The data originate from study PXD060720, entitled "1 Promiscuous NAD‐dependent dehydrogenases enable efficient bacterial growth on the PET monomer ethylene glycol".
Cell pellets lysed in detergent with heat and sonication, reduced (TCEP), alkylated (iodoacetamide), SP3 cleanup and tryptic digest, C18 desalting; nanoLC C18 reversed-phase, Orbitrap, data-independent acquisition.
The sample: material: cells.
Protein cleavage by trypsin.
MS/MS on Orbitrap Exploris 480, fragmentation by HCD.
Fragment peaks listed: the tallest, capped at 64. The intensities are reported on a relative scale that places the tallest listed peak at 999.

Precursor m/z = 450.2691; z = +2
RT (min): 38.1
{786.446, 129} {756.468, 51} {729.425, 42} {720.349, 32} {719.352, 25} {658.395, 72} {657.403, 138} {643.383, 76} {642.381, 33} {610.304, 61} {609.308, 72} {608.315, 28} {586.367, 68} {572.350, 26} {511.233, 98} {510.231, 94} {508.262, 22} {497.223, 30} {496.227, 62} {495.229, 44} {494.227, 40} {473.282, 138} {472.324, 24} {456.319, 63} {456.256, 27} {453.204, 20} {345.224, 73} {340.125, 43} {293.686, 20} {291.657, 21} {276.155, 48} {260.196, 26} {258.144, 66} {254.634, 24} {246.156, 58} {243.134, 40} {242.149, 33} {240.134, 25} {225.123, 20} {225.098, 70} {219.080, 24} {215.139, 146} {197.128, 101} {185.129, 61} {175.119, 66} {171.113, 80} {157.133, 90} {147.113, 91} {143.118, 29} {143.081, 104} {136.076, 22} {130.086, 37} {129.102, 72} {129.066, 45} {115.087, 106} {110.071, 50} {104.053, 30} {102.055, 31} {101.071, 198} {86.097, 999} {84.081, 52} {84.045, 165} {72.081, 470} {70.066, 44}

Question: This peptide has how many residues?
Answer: Its length is 9 residues.

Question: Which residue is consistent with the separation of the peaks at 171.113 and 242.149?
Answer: They sit 71.036 apart, and that matches alanine (A) (residue mass 71.037).

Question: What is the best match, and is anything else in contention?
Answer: {"IGAGEILAR": "90%"}

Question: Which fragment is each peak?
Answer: {"175.119": "y1", "246.156": "y2", "472.324": "y4", "729.425": "y7", "786.446": "y8", "171.113": "b2", "242.149": "b3", "143.118": "a2", "84.045": "immonium E-H2O", "86.097": "immonium L/I", "102.055": "immonium E"}
Probably co-isolated: ELALQVAR (2+, m/z 450.27): b2 243.134, y3 345.224, y4 473.282, y5 586.367, y6 657.403